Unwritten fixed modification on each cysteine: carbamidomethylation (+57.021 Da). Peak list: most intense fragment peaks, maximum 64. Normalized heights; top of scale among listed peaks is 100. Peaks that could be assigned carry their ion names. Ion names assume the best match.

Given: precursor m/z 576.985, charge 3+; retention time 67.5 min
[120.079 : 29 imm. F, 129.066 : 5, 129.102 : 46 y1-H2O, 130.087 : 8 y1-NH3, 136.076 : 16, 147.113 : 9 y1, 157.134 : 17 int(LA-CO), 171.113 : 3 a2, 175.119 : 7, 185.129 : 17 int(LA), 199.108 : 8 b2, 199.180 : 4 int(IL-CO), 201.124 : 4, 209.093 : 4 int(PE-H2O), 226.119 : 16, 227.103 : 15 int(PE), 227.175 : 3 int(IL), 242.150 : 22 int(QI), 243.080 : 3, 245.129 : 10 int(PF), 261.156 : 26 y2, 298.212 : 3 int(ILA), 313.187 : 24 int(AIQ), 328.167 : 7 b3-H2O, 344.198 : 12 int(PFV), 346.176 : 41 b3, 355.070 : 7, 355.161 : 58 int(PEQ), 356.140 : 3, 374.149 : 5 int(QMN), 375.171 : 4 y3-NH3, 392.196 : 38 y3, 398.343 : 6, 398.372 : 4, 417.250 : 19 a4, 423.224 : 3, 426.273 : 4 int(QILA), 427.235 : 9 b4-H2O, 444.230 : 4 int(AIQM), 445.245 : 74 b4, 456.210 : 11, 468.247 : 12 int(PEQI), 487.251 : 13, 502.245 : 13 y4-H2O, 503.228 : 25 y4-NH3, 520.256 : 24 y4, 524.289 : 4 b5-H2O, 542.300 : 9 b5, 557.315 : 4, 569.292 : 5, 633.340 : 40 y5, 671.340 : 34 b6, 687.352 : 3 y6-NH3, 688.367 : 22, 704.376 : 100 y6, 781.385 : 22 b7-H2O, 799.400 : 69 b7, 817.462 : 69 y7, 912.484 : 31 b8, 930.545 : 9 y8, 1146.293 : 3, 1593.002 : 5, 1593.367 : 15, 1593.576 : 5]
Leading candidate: TPFVPEQILAIQMNK (confidence 99%)
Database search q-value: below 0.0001

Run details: Derived from Schistosoma mansoni. Recorded for this sample: material: esophageal fragment; time: adult, 45 days after mouse infection. Digested with trypsin.